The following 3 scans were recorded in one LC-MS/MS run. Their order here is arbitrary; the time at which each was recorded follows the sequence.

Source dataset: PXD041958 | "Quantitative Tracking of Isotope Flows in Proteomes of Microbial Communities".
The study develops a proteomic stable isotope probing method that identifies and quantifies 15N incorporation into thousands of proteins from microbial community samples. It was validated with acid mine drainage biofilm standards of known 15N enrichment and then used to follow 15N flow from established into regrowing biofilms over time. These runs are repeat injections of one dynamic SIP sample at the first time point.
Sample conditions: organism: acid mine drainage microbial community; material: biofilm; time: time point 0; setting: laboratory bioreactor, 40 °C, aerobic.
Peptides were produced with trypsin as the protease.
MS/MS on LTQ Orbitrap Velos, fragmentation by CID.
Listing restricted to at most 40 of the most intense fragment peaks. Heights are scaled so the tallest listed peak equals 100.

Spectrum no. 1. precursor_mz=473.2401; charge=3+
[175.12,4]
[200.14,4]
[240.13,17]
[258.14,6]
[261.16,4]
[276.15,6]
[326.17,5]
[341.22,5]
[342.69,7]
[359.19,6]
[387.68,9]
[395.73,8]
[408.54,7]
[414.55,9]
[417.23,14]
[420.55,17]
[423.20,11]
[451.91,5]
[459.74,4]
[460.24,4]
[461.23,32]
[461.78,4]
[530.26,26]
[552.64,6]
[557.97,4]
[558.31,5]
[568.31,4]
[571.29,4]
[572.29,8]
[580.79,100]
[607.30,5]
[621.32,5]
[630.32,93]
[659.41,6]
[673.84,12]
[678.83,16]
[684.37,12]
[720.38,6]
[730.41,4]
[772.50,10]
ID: ASVTTIAGEFHER (0.99)
Peak assignments:
[175.12,4] "y1"
[200.14,4] "unassigned"
[240.13,17] "b3-H2O"
[258.14,6] "b3"
[261.16,4] "unassigned"
[276.15,6] "unassigned"
[326.17,5] "unassigned"
[341.22,5] "unassigned"
[342.69,7] "unassigned"
[359.19,6] "b4"
[387.68,9] "y6 2+"
[395.73,8] "unassigned"
[408.54,7] "unassigned"
[414.55,9] "unassigned"
[417.23,14] "unassigned"
[420.55,17] "y11 3+"
[423.20,11] "y7 2+"
[451.91,5] "unassigned"
[459.74,4] "unassigned"
[460.24,4] "b5"
[461.23,32] "unassigned"
[461.78,4] "unassigned"
[530.26,26] "y9 2+"
[552.64,6] "unassigned"
[557.97,4] "unassigned"
[558.31,5] "unassigned"
[568.31,4] "unassigned"
[571.29,4] "unassigned"
[572.29,8] "unassigned"
[580.79,100] "y10 2+"
[607.30,5] "unassigned"
[621.32,5] "y11-H2O 2+"
[630.32,93] "y11 2+"
[659.41,6] "unassigned"
[673.84,12] "y12 2+"
[678.83,16] "unassigned"
[684.37,12] "unassigned"
[720.38,6] "unassigned"
[730.41,4] "unassigned"
[772.50,10] "unassigned"
Retention time: 64.4 min

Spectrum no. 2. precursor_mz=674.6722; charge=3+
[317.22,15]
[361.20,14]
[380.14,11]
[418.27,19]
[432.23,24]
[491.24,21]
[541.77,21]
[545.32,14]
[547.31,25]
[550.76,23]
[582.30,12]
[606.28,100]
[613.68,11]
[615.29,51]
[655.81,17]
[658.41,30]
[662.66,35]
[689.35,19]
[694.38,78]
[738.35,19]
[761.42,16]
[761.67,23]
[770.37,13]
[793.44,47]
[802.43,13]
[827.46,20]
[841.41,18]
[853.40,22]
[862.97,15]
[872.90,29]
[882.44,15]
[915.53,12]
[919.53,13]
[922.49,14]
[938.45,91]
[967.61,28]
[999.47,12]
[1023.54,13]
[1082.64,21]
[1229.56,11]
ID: PPGFEELASATEVFETGIK (0.99)
Peak assignments:
[317.22,15] "y3"
[361.20,14] "unassigned"
[380.14,11] "unassigned"
[418.27,19] "y4"
[432.23,24] "unassigned"
[491.24,21] "unassigned"
[541.77,21] "unassigned"
[545.32,14] "unassigned"
[547.31,25] "y5"
[550.76,23] "unassigned"
[582.30,12] "y11-H2O 2+"
[606.28,100] "unassigned"
[613.68,11] "unassigned"
[615.29,51] "unassigned"
[655.81,17] "unassigned"
[658.41,30] "unassigned"
[662.66,35] "unassigned"
[689.35,19] "unassigned"
[694.38,78] "y6"
[738.35,19] "unassigned"
[761.42,16] "unassigned"
[761.67,23] "unassigned"
[770.37,13] "b7"
[793.44,47] "y7"
[802.43,13] "unassigned"
[827.46,20] "unassigned"
[841.41,18] "b8"
[853.40,22] "unassigned"
[862.97,15] "unassigned"
[872.90,29] "unassigned"
[882.44,15] "unassigned"
[915.53,12] "unassigned"
[919.53,13] "unassigned"
[922.49,14] "y8"
[938.45,91] "unassigned"
[967.61,28] "unassigned"
[999.47,12] "b10"
[1023.54,13] "y9"
[1082.64,21] "unassigned"
[1229.56,11] "b12"
Retention time: 100.3 min

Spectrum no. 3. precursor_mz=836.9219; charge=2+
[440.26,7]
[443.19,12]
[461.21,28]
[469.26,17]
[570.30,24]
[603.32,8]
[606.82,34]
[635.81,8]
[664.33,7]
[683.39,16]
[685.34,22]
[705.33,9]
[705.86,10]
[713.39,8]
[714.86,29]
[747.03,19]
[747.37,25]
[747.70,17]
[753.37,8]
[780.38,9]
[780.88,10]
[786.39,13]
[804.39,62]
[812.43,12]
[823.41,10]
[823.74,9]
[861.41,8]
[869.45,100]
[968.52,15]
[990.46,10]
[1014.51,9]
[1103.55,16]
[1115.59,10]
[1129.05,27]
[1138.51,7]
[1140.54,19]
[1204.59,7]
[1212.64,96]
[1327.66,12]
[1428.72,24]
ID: IMTDPFVGQ[+0.9840]LTFFR (0.99)
Peak assignments:
[440.26,7] "unassigned"
[443.19,12] "b4-H2O"
[461.21,28] "b4"
[469.26,17] "y3"
[570.30,24] "y4"
[603.32,8] "unassigned"
[606.82,34] "y10 2+"
[635.81,8] "unassigned"
[664.33,7] "y11 2+"
[683.39,16] "y5"
[685.34,22] "unassigned"
[705.33,9] "b6"
[705.86,10] "y12-H2O 2+"
[713.39,8] "unassigned"
[714.86,29] "y12 2+"
[747.03,19] "unassigned"
[747.37,25] "unassigned"
[747.70,17] "unassigned"
[753.37,8] "unassigned"
[780.38,9] "y13 2+"
[780.88,10] "y13 2+ iso1"
[786.39,13] "b7-H2O"
[804.39,62] "b7"
[812.43,12] "y6"
[823.41,10] "unassigned"
[823.74,9] "unassigned"
[861.41,8] "b8"
[869.45,100] "y7"
[968.52,15] "y8"
[990.46,10] "b9"
[1014.51,9] "unassigned"
[1103.55,16] "b10"
[1115.59,10] "y9"
[1129.05,27] "unassigned"
[1138.51,7] "unassigned"
[1140.54,19] "unassigned"
[1204.59,7] "b11"
[1212.64,96] "y10"
[1327.66,12] "y11"
[1428.72,24] "y12"
Retention time: 103.6 min